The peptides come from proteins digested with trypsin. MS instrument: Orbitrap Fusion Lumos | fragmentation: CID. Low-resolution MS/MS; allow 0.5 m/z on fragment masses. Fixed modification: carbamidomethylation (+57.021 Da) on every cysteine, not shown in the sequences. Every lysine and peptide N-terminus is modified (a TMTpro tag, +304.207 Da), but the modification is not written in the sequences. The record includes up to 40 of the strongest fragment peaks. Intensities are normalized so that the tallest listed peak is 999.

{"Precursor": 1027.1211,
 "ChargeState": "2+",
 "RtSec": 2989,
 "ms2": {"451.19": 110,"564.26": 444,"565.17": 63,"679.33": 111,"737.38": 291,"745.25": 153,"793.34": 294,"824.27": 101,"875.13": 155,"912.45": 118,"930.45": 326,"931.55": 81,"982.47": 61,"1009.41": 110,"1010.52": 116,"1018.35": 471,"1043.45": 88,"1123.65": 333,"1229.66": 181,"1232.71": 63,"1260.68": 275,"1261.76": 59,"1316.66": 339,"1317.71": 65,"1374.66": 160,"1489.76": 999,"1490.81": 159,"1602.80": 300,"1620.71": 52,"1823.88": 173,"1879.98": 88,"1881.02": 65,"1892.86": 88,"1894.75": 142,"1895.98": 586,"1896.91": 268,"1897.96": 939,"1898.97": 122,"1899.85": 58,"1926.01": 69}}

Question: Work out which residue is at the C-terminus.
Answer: Lysine (K).

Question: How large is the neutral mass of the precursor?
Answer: 2052.228 Da, i.e. (m/z − 1.00728) × 2.

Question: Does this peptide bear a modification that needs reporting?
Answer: None to report.

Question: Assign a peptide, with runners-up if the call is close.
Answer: KSWLHNDLK
Chance of being right: 0.99

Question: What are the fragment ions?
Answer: 1489.76 -> b7+; 1018.35 -> prec-H2O++; 564.26 -> y2+; 1316.66 -> y8+; 1123.65 -> b4+; 930.45 -> y5+; 1602.80 -> b8+; 793.34 -> y4+; 737.38 -> b1+; 1260.68 -> b5+; 1229.66 -> y7+; 1374.66 -> b6+; 1490.81 -> b7+ isotope; 745.25 -> b7++; 912.45 -> y5-H2O+; 1010.52 -> b3+; 679.33 -> y3+; 451.19 -> y1+; 824.27 -> b2+; 1043.45 -> y6+; 931.55 -> y5+ isotope; 1317.71 -> y8+ isotope; 1232.71 -> a5+; 565.17 -> y2+ isotope; 982.47 -> a3+; 1261.76 -> b5+ isotope

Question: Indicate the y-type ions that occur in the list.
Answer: y1, y2, y3, y4, y5, y6, y7 and y8.

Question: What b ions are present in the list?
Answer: b1, b2, b3, b4, b5, b6, b7 and b8.

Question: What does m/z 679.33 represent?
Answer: The peak at m/z 679.33 comes from y3+, that is, the last 3 residues (DLK), charge 1+.